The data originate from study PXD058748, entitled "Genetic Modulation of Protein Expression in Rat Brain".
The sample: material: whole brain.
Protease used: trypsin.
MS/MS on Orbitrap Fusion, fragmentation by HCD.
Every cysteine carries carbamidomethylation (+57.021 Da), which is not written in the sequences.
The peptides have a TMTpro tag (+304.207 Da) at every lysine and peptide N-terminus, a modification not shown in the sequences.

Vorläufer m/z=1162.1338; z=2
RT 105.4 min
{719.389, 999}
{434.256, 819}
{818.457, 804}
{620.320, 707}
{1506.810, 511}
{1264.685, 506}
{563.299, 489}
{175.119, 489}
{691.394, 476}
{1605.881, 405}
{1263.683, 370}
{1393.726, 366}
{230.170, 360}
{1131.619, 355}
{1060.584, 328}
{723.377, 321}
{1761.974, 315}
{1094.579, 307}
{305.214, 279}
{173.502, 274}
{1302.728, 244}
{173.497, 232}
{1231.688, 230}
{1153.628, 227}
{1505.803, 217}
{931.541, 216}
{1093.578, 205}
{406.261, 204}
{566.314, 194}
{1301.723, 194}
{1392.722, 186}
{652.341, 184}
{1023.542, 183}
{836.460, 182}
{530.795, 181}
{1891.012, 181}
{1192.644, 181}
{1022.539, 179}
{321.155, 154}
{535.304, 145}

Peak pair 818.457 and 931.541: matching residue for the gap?
The gap amounts to 113.084; the matching residue is leucine or isoleucine (L/I) at residue mass 113.084.

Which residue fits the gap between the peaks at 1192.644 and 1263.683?
The step is 71.039; alanine (A) has residue mass 71.037 and matches it.

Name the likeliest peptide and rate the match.
EEGVVLEAVAWLAGGTVYR (very high, 99%)

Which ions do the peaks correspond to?
y1 = 175.119, cleaved tag = 305.214, y2-NH3 = 321.155, a1 = 406.261, b1 = 434.256, a2 = 535.304, b2 = 563.299, b3 = 620.320, y6 = 652.341, a4 = 691.394, b4 = 719.389, y7 = 723.377, b5 = 818.457, y8 = 836.460, b6 = 931.541, y9 = 1022.539, y9 M+1 = 1023.542, b7 = 1060.584, y10 = 1093.578, b8 = 1131.619, p-NH3++ = 1153.628, y11 = 1192.644, y12 = 1263.683, y12 M+1 = 1264.685, b10 = 1301.723, b10 M+1 = 1302.728, y13 = 1392.722, y14 = 1505.803